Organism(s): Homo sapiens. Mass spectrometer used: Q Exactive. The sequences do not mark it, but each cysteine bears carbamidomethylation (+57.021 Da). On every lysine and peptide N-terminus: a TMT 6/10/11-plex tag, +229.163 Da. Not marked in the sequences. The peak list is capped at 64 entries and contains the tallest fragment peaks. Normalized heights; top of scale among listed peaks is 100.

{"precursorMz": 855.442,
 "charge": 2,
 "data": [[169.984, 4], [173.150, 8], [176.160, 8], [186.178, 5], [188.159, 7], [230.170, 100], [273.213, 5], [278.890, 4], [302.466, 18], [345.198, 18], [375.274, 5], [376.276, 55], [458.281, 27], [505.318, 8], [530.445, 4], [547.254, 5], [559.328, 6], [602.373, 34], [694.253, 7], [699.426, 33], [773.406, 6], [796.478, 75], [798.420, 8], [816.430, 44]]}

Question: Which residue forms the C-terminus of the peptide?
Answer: Lysine (K).

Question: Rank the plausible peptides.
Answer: {"EY(+79.97)NVVPPPEK": "strong, 90%"}

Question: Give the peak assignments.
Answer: 230.17 is cleaved tag, 796.48 is y5, 376.28 is y1, 602.37 is y3, 699.43 is y4, 505.32 is y2